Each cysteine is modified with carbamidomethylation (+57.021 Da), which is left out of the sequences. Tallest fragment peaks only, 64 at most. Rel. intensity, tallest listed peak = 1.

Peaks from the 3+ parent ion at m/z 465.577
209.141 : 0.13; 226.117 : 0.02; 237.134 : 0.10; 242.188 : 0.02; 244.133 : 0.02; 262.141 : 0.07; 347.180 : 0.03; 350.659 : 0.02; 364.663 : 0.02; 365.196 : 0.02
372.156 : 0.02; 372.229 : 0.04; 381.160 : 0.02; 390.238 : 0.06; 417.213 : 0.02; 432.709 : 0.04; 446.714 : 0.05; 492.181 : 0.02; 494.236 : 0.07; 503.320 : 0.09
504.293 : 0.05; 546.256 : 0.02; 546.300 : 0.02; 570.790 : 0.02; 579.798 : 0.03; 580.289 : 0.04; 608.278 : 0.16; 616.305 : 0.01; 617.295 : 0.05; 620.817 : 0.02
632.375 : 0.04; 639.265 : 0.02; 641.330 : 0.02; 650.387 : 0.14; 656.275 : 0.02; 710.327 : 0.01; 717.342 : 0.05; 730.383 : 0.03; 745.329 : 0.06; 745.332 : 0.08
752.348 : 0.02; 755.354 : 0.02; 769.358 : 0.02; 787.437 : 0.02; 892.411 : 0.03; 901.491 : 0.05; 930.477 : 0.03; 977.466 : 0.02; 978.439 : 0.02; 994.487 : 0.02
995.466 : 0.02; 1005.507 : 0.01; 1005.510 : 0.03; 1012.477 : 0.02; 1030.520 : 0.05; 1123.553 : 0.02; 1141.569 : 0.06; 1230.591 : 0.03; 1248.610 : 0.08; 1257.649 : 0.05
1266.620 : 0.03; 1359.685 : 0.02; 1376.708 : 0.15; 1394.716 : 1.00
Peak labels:
262.141	y2
390.238	y3
503.320	y4
650.387	y5
787.437	y6
901.491	y7
1030.520	y8
579.798	y9^2+
1257.649	y10
237.134	b2
365.196	b3
494.236	b4
608.278	b5
745.332	b6
892.411	b7
446.714	b7^2+
1005.507	b8
1248.610	b10
244.133	y2-H2O
372.229	y3-H2O
632.375	y5-H2O
1141.569	y9-NH3
570.790	y9-H2O^2+
620.817	y10-NH3^2+
347.180	b3-H2O
364.663	b6-NH3^2+
1230.591	b10-H2O
616.305	b10-NH3^2+
209.141	a2
717.342	a6
1394.716	precursor
242.188	internal IK
Likeliest peptide: HVQENHFIKDK
Certainty: 0.99
PTMs: none
Elemental formula: C62H95N19O18
Theoretical neutral mass: 1393.7102 Da
Explained intensity: 75%
Backbone bonds with an ion: 10 of 10
Order taken from the database: none

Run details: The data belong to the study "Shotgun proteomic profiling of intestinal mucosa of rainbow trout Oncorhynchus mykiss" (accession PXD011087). The origin of the sample is Oncorhynchus mykiss. Conditions of this sample: material: posterior intestinal mucosa; treatment: mock exposure (sterile tryptic soya broth); time: 3 days post exposure; extract: FASP tryptic digest. Digestion protease: trypsin. Instrument = TripleTOF 5600.